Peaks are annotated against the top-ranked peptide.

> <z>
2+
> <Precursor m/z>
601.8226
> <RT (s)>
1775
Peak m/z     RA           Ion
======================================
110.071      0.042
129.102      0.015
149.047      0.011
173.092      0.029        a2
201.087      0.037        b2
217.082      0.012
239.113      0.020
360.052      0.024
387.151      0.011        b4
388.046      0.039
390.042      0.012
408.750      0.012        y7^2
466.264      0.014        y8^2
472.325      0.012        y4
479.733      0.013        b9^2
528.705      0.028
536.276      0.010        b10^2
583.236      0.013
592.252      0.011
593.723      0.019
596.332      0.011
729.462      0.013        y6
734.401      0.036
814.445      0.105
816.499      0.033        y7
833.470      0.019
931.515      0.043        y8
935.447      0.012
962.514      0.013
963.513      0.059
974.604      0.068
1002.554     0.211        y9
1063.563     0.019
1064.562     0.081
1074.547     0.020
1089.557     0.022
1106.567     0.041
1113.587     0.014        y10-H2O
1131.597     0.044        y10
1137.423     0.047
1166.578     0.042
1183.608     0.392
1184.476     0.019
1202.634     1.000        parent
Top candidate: AEADSEKARLL, 99%
PTMs: none
Formula: C50H87N15O19
Matched intensity: 54%
Cleavages seen: 8 of 10
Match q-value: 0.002
Source protein: Outer dense fiber protein 2 (ODF2, Q5BJF6)
Position in protein: 298-308
Protein's organism: Homo sapiens
Order not fixed by the main ion series: E6-K7, A8-R9

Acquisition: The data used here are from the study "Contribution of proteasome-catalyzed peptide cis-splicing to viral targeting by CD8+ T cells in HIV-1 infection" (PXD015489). The sample originates from Homo sapiens. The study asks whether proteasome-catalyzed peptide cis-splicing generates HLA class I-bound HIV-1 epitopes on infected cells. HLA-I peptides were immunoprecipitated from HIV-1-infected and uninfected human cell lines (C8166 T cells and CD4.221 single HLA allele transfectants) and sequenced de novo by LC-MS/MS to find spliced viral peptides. No protease was used to prepare these peptides. The mass spectrometer used for acquisition was Orbitrap Fusion Lumos.